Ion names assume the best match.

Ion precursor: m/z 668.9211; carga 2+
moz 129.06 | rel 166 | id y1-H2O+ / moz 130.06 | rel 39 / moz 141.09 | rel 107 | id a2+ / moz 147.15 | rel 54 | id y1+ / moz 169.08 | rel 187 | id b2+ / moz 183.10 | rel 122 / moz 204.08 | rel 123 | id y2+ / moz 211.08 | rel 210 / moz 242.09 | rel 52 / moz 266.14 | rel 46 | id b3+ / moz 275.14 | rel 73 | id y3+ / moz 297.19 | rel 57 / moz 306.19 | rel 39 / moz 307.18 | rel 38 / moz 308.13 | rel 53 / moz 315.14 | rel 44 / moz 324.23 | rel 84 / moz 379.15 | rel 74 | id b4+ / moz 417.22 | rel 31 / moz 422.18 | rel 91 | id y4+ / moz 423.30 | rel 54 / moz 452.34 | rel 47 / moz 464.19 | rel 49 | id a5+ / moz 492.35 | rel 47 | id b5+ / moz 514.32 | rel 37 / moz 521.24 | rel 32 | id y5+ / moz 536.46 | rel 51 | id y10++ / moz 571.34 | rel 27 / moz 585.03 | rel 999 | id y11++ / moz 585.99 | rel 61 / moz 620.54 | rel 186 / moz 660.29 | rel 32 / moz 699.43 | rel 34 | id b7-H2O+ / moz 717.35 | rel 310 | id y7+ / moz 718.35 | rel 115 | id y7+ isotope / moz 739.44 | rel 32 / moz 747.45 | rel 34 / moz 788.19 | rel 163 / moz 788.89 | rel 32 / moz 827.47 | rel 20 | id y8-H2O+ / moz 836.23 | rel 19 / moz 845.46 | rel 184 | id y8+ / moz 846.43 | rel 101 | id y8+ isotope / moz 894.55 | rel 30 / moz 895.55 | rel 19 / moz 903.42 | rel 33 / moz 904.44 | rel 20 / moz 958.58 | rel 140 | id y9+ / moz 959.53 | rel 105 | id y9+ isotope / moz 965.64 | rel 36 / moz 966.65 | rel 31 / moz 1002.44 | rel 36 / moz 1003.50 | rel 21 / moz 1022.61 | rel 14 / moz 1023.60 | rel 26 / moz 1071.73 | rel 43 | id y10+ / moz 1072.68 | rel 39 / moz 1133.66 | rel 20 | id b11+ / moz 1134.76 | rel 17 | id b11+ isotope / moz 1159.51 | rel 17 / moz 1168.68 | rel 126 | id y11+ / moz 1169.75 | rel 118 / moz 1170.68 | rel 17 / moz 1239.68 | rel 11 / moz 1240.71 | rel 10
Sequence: PAPLIKPVVFAGK
Probability correct: 99%
Formula: C66H109N15O14
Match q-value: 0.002
Measured neutral mass: 1335.828 Da
Residues whose order the peaks leave open: P1-A2, P7-V8

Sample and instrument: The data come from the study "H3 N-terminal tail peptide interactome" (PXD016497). The origin of the sample is Xenopus laevis. Experimental condition: material: egg extract; extract: biotinylated H3.3 N-terminal tail peptide pull-down, streptavidin beads. Digest: trypsin. The mass spectrometer used was Orbitrap Fusion, with HCD as the fragmentation method. Low-resolution MS/MS; allow 0.5 m/z on fragment masses.